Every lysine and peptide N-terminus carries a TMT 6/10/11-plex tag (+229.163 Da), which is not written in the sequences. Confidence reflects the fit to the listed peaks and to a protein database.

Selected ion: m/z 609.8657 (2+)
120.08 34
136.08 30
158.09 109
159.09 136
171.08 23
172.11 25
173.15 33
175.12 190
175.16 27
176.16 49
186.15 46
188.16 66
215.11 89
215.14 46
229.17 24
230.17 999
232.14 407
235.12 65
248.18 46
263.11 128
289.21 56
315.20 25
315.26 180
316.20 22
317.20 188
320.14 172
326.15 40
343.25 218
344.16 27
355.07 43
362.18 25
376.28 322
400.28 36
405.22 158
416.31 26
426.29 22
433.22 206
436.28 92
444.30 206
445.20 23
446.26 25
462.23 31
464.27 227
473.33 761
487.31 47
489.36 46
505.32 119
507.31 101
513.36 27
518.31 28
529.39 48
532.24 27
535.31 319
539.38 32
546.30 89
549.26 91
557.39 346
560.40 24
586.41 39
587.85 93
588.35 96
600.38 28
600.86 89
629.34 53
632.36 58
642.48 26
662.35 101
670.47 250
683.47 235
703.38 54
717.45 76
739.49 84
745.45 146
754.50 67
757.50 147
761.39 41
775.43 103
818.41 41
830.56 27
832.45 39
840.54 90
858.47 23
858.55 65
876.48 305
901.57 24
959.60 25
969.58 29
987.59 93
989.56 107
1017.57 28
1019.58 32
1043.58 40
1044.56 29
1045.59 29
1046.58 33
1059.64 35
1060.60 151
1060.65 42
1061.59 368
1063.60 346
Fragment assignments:
175.12  y1 +R
232.14  y2 +G
462.23  y4 +TE
549.26  y5 +S
662.35  y6 +L
775.43  y7 +L
876.48  y8 +T
343.25  b1 +L
444.30  b2 +T
557.39  b3 +L
670.47  b4 +L
757.50  b5 +S
858.55  b6 +T
987.59  b7 +E
158.09  y1-NH3
215.11  y2-NH3
344.16  y3-NH3
445.20  y4-NH3
532.24  y5-NH3
858.47  y8-H2O
426.29  b2-H2O
539.38  b3-H2O
739.49  b5-H2O
840.54  b6-H2O
969.58  b7-H2O
315.26  a1
416.31  a2
529.39  a3
642.48  a4
830.56  a6
959.60  a7
600.86  p-H2O++
230.17  intact tag
Suggested sequence: LTLLSTEGR (99%)
Mods: only the fixed ones
Molecular formula: C50[13C]4H96N13[15N]O17
Calculated monoisotopic mass: 1217.7182 Da
Precursor mass error: -1.1 ppm
Bonds covered: 8 of 8
From protein: Beta galactosidase, isoform A (Gal, Q9VMJ5)
Residues: 403-411
Protein's organism: Drosophila melanogaster
Observed mass: 1217.717 Da

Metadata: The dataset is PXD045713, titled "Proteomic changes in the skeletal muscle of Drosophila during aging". organism=Drosophila melanogaster. Conditions of this sample: run type: fraction series; strain: w1118; material: thorax (skeletal muscle), male; mixed conditions: age 1 week and 8 weeks; fraction: 8. Digested with trypsin. Acquisition details: instrument Orbitrap Fusion, fragmentation HCD.